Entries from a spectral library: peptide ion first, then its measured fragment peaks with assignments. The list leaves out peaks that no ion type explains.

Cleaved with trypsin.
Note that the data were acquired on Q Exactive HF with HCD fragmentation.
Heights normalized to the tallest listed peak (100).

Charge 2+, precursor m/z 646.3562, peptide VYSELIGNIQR
102.056	23	immonium E
136.076	100	immonium Y
157.109	8	y(1)-H2O
175.119	31	y(1)
189.087	4	internal SE-CO
199.072	12	internal SE-H2O
217.082	18	internal SE
235.144	83	a(2)
243.135	7	internal EL
251.103	9	internal YS
263.139	33	b(2)
303.178	7	y(2)
330.166	15	internal SEL
332.161	7	b(3)-H2O
350.171	6	b(3)
362.135	9	internal YSE-H2O
380.145	6	internal YSE
416.261	3	y(3)
461.204	6	b(4)-H2O
493.228	11	internal YSEL
530.305	9	y(4)
587.327	78	y(5)
700.412	62	y(6)
813.495	33	y(7)
942.537	14	y(8)
1029.570	75	y(9)
Conf.: confident, 99%

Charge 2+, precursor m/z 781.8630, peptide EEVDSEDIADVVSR
102.055	21	a(1)
175.119	23	y(1)
187.109	7	internal VS
199.072	7	internal SE-H2O
215.102	26	internal VD
217.082	7	internal SE
231.098	48	a(2)
241.082	45	b(2)-H2O
259.093	100	b(2)
262.151	42	y(2)
302.134	5	internal VDS
332.109	14	internal DSE
340.151	18	b(3)-H2O
358.161	5	b(3)
361.220	37	y(3)
447.137	14	internal DSED
455.178	14	b(4)-H2O
460.289	46	y(4)
542.208	5	b(5)-H2O
575.313	24	y(5)
646.353	68	y(6)
759.437	33	y(7)
874.463	52	y(8)
985.495	8	y(9)-H2O
1003.506	26	y(9)
1090.537	44	y(10)
1205.567	51	y(11)
1304.630	18	y(12)
Conf.: confident, 99%

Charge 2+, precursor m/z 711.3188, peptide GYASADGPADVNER
131.082	12	internal AS-CO
136.076	97	immonium Y
155.082	4	internal GP
159.077	32	internal AS
175.119	17	y(1)
193.097	83	a(2)
221.092	93	b(2)
235.108	4	internal YA
274.103	4	internal SAD
292.129	29	b(3)
341.147	3	internal ADGP
345.141	8	internal ASAD
361.151	21	b(4)-H2O
379.161	5	b(4)
418.204	15	y(3)
517.273	43	y(4)
632.299	16	y(5)
703.336	8	y(6)
800.390	45	y(7)
839.400	4	y(8)-H2O
857.413	100	y(8)
972.439	49	y(9)
1043.480	25	y(10)
1130.510	23	y(11)
1201.540	8	y(12)
Conf.: confident, 99%

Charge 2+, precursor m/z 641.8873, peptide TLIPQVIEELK
101.071	11	immonium Q
129.103	11	y(1)-H2O
130.087	6	y(1)-NH3
147.113	10	y(1)
187.144	76	a(2)
197.128	2	b(2)-H2O
198.124	2	internal PQ-CO
215.139	100	b(2)
226.119	21	internal PQ
260.197	13	y(2)
325.187	15	internal PQV
328.224	5	b(3)
371.230	2	y(3)-H2O
372.176	2	internal IEE
389.240	1	y(3)
438.271	6	internal IPQV
469.763	2	y(8)-NH3 2+
478.277	11	y(8) 2+
518.282	5	y(4)
567.313	5	internal PQVIE
631.368	8	y(5)
696.358	10	internal PQVIEE
730.437	14	y(6)
841.461	2	y(7)-NH3
858.495	7	y(7)
955.547	59	y(8)
1068.631	5	y(9)
Conf.: confident, 99%

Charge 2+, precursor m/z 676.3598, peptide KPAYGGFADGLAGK
120.081	27	immonium F
129.102	74	y(1)-H2O
130.087	23	y(1)-NH3
136.076	58	immonium Y
147.113	43	y(1)
186.124	8	y(2)-H2O
204.134	36	y(2)
226.155	15	b(2)
244.094	5	internal ADG
275.172	15	y(3)
279.181	14	b(3)-H2O
299.171	7	internal GLAG
361.183	100	b(7) 2+
445.277	18	y(5)
892.450	21	y(10)
1055.519	15	y(11)
1126.552	5	y(12)
1223.608	18	y(13)
Conf.: probable, 90%

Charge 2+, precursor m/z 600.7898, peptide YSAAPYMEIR
102.056	6	immonium E
104.053	7	immonium M
136.076	100	immonium Y
175.119	14	y(1)
223.108	19	a(2)
233.092	18	b(2)-H2O
251.102	9	b(2)
288.203	9	y(2)
304.129	22	b(3)-H2O
322.140	6	b(3)
808.402	36	y(6)
950.474	9	y(8)
Conf.: confident, 99%